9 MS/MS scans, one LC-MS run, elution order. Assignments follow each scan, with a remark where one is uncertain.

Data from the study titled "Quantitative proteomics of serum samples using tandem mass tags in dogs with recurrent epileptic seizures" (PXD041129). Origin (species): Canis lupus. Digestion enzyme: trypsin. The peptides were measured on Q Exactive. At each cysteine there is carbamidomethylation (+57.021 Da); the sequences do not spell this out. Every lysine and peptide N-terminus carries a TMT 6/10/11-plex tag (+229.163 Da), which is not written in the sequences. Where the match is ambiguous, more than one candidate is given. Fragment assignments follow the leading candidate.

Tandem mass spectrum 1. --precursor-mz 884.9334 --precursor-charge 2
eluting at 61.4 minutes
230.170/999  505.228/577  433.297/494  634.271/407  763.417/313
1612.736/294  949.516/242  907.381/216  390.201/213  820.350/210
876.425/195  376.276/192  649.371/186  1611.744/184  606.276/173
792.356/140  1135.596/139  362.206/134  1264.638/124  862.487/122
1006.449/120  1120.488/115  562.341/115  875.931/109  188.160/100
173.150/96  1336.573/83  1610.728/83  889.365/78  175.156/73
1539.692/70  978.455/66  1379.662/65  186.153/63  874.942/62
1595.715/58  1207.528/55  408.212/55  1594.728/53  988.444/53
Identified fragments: 376.276 [y(1)] | 433.297 [y(2)] | 562.341 [y(3)] | 649.371 [y(4)] | 763.417 [y(5)] | 862.487 [y(6)] | 949.516 [y(7)] | 1135.596 [y(8)] | 1264.638 [y(9)] | 1379.662 [y(10)] | 390.201 [b(1)] | 505.228 [b(2)] | 634.271 [b(3)] | 820.350 [b(4)] | 907.381 [b(5)] | 1006.449 [b(6)] | 1120.488 [b(7)] | 1207.528 [b(8)] | 1336.573 [b(9)] | 889.365 [b(5)-H2O] | 988.444 [b(6)-H2O] | 362.206 [a(1)] | 606.276 [a(3)] | 792.356 [a(4)] | 978.455 [a(6)] | 875.931 [p-H2O^2+] | 876.425 [p-NH3^2+] | 230.170 [tag ion]
Interpretation: CDEWSVNSEGK
Probability correct: 99%
Modified residues: only the fixed ones; Precursor error: +1.1 ppm; Cleavages seen: 10 of 10

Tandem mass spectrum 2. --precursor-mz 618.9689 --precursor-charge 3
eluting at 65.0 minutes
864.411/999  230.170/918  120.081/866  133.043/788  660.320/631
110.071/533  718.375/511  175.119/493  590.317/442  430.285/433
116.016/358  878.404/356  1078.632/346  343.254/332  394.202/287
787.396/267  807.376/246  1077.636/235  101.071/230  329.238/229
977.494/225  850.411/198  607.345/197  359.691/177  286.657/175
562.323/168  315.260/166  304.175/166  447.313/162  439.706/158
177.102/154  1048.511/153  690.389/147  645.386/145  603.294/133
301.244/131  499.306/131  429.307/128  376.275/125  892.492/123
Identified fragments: 175.119 [y(1)] | 603.294 [y(5)] | 660.320 [y(6)] | 864.411 [y(8)] | 977.494 [y(9)] | 343.254 [b(1)] | 430.285 [b(2)] | 590.317 [b(3)] | 718.375 [b(4)] | 878.404 [b(5)] | 1048.511 [b(7)] | 304.175 [y(2)-H2O] | 315.260 [a(1)] | 562.323 [a(3)] | 850.411 [a(5)] | 101.071 [imm. Q] | 110.071 [imm. H] | 120.081 [imm. F] | 133.043 [imm. C(cam)] | 230.170 [tag ion]
Interpretation: LSCQCLGFGSGHFR
Probability correct: 99%
Modified residues: only the fixed ones; Precursor error: -1.0 ppm; Cleavages seen: 10 of 13

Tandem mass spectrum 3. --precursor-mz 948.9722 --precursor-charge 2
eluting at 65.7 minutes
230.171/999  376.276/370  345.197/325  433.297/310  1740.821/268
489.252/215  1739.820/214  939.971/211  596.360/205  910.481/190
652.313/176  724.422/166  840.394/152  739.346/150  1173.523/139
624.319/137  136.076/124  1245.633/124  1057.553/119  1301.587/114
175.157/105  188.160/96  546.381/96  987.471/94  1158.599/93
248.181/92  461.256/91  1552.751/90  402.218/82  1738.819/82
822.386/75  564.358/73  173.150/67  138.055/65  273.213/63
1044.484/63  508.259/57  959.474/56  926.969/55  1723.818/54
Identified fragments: 376.276 [y(1)] | 433.297 [y(2)] | 596.360 [y(3)] | 724.422 [y(4)] | 910.481 [y(6)] | 1057.553 [y(7)] | 1158.599 [y(8)] | 1245.633 [y(9)] | 1552.751 [y(12)] | 345.197 [b(1)] | 402.218 [b(2)] | 489.252 [b(3)] | 652.313 [b(4)] | 739.346 [b(5)] | 840.394 [b(6)] | 987.471 [b(7)] | 1044.484 [b(8)] | 1173.523 [b(9)] | 1301.587 [b(10)] | 822.386 [b(6)-H2O] | 461.256 [a(3)] | 624.319 [a(4)] | 959.474 [a(7)] | 939.971 [p-H2O^2+] | 136.076 [imm. Y] | 230.171 [tag ion]
Interpretation: DGSYSTFGEQYGK
Probability correct: 99%
Modified residues: only the fixed ones; Precursor error: -0.5 ppm; Cleavages seen: 12 of 12

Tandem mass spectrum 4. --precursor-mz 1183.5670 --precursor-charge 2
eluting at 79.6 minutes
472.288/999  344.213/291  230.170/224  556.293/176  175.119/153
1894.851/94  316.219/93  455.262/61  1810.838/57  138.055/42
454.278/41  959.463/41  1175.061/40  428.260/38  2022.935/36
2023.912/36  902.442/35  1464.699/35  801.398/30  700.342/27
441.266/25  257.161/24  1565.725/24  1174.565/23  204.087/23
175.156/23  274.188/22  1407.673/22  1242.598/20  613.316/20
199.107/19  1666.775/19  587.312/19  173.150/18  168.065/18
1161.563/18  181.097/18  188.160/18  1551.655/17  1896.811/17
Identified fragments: 175.119 [y(1)] | 274.188 [y(2)] | 472.288 [y(4)] | 587.312 [y(5)] | 1407.673 [y(11)] | 1464.699 [y(12)] | 1565.725 [y(13)] | 1666.775 [y(14)] | 1810.838 [y(16)] | 2022.935 [y(18)] | 344.213 [b(1)] | 441.266 [b(2)] | 556.293 [b(3)] | 613.316 [b(4)] | 700.342 [b(5)] | 801.398 [b(6)] | 902.442 [b(7)] | 959.463 [b(8)] | 1242.598 [b(10)] | 1894.851 [b(15)] | 257.161 [y(2)-NH3] | 454.278 [y(4)-H2O] | 455.262 [y(4)-NH3] | 316.219 [a(1)] | 1174.565 [p-H2O^2+] | 1175.061 [p-NH3^2+] | 181.097 [internal PT-H2O] | 199.107 [internal PT] | 230.170 [tag ion]
Interpretation: NPDGSTTGPWCYTIDPTVR
Probability correct: 99%
Modified residues: only the fixed ones; Precursor error: -0.7 ppm; Cleavages seen: 13 of 18

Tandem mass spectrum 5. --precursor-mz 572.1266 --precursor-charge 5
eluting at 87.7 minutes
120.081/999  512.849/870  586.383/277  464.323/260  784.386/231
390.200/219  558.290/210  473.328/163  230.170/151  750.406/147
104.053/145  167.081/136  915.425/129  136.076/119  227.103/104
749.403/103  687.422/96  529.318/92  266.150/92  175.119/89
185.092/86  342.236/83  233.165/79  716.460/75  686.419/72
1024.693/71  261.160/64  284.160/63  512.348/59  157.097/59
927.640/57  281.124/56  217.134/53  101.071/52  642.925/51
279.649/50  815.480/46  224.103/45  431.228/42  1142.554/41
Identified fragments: 473.328 [y(2)] | 927.640 [y(4)] | 464.323 [y(4)^2+] | 1024.693 [y(5)] | 512.849 [y(5)^2+] | 342.236 [y(5)^3+] | 586.383 [y(6)^2+] | 642.925 [y(7)^2+] | 716.460 [y(8)^2+] | 390.200 [b(1)] | 558.290 [b(3)] | 784.386 [b(5)] | 915.425 [b(6)] | 1142.554 [b(9)] | 157.097 [internal PS-CO] | 167.081 [internal PS-H2O] | 185.092 [internal PS] | 227.103 [internal PE] | 233.165 [internal FI-CO] | 261.160 [internal FI] | 266.150 [internal PAP] | 284.160 [internal PSV] | 431.228 [internal PSVF] | 104.053 [imm. M] | 120.081 [imm. F] | 230.170 [tag ion]
Interpretation: CPAPEMLGGPSVFIFPPKPK
Probability correct: 99%
Modified residues: only the fixed ones; Precursor error: -2.9 ppm; Cleavages seen: 11 of 19

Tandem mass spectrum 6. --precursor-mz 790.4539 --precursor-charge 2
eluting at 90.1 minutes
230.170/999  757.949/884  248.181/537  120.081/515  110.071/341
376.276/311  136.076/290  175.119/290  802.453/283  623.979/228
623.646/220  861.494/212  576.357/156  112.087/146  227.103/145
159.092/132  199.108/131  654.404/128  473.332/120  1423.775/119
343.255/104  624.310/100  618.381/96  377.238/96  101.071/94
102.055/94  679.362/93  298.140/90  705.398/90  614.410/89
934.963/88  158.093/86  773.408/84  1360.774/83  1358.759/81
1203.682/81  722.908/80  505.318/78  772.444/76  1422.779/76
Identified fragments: 175.119 [y(1)] | 1203.682 [y(11)] | 377.238 [b(1)] | 158.093 [y(1)-NH3] | 102.055 [imm. E] | 112.087 [imm. R-NH3] | 120.081 [imm. F] | 230.170 [tag ion]
Interpretation: FVFGTTPEAILR
Probability correct: 60%

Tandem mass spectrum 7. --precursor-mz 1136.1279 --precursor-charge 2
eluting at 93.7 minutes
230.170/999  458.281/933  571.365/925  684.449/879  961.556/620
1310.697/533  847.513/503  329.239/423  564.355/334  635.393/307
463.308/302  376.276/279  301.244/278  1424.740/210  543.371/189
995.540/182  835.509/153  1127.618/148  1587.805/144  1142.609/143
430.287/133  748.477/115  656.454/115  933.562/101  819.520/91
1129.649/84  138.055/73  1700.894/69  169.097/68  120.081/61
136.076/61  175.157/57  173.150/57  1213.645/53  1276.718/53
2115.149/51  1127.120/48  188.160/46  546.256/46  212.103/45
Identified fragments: 376.276 [y(1)] | 463.308 [y(2)] | 564.355 [y(3)] | 635.393 [y(4)] | 748.477 [y(5)] | 835.509 [y(6)] | 995.540 [y(7)] | 1142.609 [y(8)] | 1213.645 [y(9)] | 1310.697 [y(10)] | 1424.740 [y(11)] | 1587.805 [y(12)] | 1700.894 [y(13)] | 329.239 [b(1)] | 458.281 [b(2)] | 571.365 [b(3)] | 684.449 [b(4)] | 847.513 [b(5)] | 961.556 [b(6)] | 1129.649 [b(8)] | 1276.718 [b(9)] | 301.244 [a(1)] | 430.287 [a(2)] | 543.371 [a(3)] | 656.454 [a(4)] | 819.520 [a(5)] | 933.562 [a(6)] | 1127.120 [p-H2O^2+] | 1127.618 [p-NH3^2+] | 169.097 [internal PA] | 212.103 [internal NP] | 120.081 [imm. F] | 136.076 [imm. Y] | 230.170 [tag ion]
Interpretation: VELLYNPAFCSLATSK
Probability correct: 99%
Modified residues: only the fixed ones; Precursor error: +1.1 ppm; Cleavages seen: 15 of 15

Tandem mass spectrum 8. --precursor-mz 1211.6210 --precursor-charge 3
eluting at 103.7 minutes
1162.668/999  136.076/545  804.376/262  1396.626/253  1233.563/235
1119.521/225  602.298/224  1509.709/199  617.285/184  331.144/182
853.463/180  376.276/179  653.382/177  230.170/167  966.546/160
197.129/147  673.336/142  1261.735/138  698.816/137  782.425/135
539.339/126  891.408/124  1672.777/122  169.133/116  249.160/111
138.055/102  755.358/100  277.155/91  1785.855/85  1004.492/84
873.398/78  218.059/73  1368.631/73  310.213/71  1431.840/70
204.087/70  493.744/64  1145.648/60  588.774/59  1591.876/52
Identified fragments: 376.276 [y(1)] | 539.339 [y(2)] | 653.382 [y(3)] | 782.425 [y(4)] | 853.463 [y(5)] | 966.546 [y(6)] | 1162.668 [y(8)] | 1261.735 [y(9)] | 1431.840 [y(11)] | 1591.876 [y(12)] | 602.298 [b(4)] | 673.336 [b(5)] | 804.376 [b(6)] | 891.408 [b(7)] | 1004.492 [b(8)] | 1119.521 [b(9)] | 1233.563 [b(11)] | 1396.626 [b(12)] | 1509.709 [b(13)] | 1672.777 [b(14)] | 1785.855 [b(15)] | 1145.648 [y(8)-NH3] | 873.398 [b(7)-H2O] | 1368.631 [a(12)] | 169.133 [internal VP-CO] | 197.129 [internal VP] | 218.059 [internal CG] | 249.160 [internal YI-CO] | 277.155 [internal YI] | 310.213 [internal LVP] | 331.144 [internal CGL] | 136.076 [imm. Y] | 230.170 [tag ion]
Interpretation: GEADAMSLDGGYIYIAGQCGLVPVLAENYK
Probability correct: 99%
Modified residues: only the fixed ones; Precursor error: +2.9 ppm; Cleavages seen: 21 of 29

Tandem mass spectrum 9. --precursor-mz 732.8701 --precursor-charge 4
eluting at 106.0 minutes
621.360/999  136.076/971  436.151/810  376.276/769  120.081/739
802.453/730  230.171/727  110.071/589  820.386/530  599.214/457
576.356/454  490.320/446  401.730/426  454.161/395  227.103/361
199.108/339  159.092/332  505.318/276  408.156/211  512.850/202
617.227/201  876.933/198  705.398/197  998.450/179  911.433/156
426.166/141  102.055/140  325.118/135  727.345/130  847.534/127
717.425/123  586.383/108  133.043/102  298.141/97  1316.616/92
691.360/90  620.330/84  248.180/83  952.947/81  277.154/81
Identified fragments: 376.276 [y(1)] | 505.318 [y(2)] | 576.356 [y(3)] | 705.398 [y(4)] | 802.453 [y(5)] | 401.730 [y(5)^2+] | 620.330 [b(3)] | 691.360 [b(4)] | 727.345 [b(10)^2+] | 820.386 [b(12)^2+] | 876.933 [b(13)^2+] | 998.450 [b(15)-H2O^2+] | 199.108 [internal PE-CO] | 227.103 [internal PE] | 298.141 [internal PEA] | 102.055 [imm. E] | 110.071 [imm. H] | 120.081 [imm. F] | 133.043 [imm. C(cam)] | 230.171 [tag ion]
Interpretation: EFNAETFTFHADLCTLPEAEK
Probability correct: 99%
Modified residues: only the fixed ones; Precursor error: +3.3 ppm; Cleavages seen: 10 of 20